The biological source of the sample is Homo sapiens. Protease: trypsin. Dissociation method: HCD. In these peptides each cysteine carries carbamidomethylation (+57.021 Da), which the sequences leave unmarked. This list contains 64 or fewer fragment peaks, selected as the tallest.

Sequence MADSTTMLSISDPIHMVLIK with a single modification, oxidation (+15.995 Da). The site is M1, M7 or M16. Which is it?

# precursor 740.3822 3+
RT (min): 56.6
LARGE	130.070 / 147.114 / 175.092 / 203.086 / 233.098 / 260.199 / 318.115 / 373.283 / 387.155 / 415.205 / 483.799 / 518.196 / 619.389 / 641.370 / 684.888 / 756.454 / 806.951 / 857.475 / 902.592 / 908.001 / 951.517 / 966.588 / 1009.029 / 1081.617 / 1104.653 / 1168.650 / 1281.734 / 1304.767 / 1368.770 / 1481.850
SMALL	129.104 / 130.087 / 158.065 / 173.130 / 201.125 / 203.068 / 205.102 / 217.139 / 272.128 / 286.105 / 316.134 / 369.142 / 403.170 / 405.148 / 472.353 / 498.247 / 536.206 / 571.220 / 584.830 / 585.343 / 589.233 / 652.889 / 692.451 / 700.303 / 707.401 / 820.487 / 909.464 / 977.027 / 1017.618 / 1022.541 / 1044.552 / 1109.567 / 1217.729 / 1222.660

It is on M16, making the peptide MADSTTMLSISDPIHM[+15.9949]VLIK. The evidence from y8 at 966.588, y10 at 1168.650 and y12 at 1368.770 fits M16 and not M7. The ion evidence from b2 at 203.086, y8 at 966.588 and y10 at 1168.650 matches a modified M16 and not a modification on M1.

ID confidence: 99%
Marked peaks: 129.104 = y1-18; 130.087 = y1-17; 147.114 = y1; 173.130 = int(LS-28); 175.092 = a2; 201.125 = int(LS); 203.068 = int(DS); 203.086 = b2; 205.102 = int(TM-28); 233.098 = int(TM); 260.199 = y2; 318.115 = b3; 373.283 = y3; 405.148 = b4; 472.353 = y4; 483.799 = y8^2+; 584.830 = y10^2+; 589.233 = b6-18; 619.389 = y5; 641.370 = y11^2+; 652.889 = y12-64^2+; 684.888 = y12^2+; 692.451 = y6-64; 707.401 = int(PIHM[+15.9949]VL); 756.454 = y6; 806.951 = y14^2+; 857.475 = y15^2+; 902.592 = y8-64; 908.001 = y16^2+; 951.517 = y17^2+; 966.588 = y8; 977.027 = y18-64^2+; 1009.029 = y18^2+; 1017.618 = y9-64; 1044.552 = y19^2+; 1081.617 = y9; 1104.653 = y10-64; 1168.650 = y10; 1217.729 = y11-64; 1281.734 = y11; 1304.767 = y12-64; 1368.770 = y12; 1481.850 = y13